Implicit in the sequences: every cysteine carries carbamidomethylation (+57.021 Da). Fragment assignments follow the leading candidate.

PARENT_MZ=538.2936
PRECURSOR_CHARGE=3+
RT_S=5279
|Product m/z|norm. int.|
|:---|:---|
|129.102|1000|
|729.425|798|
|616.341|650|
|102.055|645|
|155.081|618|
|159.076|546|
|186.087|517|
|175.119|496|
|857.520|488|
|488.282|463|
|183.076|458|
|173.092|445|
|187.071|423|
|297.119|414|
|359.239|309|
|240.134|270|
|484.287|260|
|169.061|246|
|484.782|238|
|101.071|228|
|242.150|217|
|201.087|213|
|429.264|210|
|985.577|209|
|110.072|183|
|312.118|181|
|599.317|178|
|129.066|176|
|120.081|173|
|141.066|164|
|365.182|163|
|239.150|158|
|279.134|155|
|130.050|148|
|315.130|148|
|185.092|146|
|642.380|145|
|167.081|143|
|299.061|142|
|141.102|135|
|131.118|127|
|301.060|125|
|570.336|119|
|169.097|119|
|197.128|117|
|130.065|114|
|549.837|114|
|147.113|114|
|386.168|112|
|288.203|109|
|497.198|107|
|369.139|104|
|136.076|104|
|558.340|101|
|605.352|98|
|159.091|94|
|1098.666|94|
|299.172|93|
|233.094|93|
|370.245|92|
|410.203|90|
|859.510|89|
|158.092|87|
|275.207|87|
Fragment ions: 175.119 [y1] | 288.203 [y2] | 359.239 [y3] | 488.282 [y4] | 616.341 [y5] | 729.425 [y6] | 857.520 [y7] | 429.264 [y7^2] | 985.577 [y8] | 1098.666 [y9] | 549.837 [y9^2] | 642.380 [y11^2] | 201.087 [b2] | 158.092 [y1-NH3] | 599.317 [y5-NH3] | 484.287 [y8-H2O^2] | 484.782 [y8-NH3^2] | 605.352 [y10-NH3^2] | 183.076 [b2-H2O] | 312.118 [b3-H2O] | 369.139 [b4-H2O] | 497.198 [b5-H2O] | 102.055 [a1] | 173.092 [a2] | 159.076 [int. EG-CO] | 169.061 [int. EG-H2O] | 186.087 [int. GQ] | 187.071 [int. EG] | 242.150 [int. QL] | 297.119 [int. EGQ-H2O] | 299.172 [int. GQL] | 315.130 [int. EGQ] | 370.245 [int. LQK] | 386.168 [int. AEGQ] | 101.071 [Q immonium]
Match: EAEGQLQKLQEALR
P(correct): 0.99
Mods: none
Molecular formula: C68H117N21O24
Calculated monoisotopic mass: 1611.8580 Da
Source protein: Plectin (PLEC, Q15149)
Location: 870-883
Species: Homo sapiens
Observed mass: 1611.859 Da

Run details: Organism(s): Homo sapiens. The sample: material: peripheral blood mononuclear cells; treatment: inflammatory stimulation plus dexamethasone; extract: nuclear proteins; method: Q Exactive LC-MS/MS. Protein digestion was performed with trypsin. Fragmentation: HCD.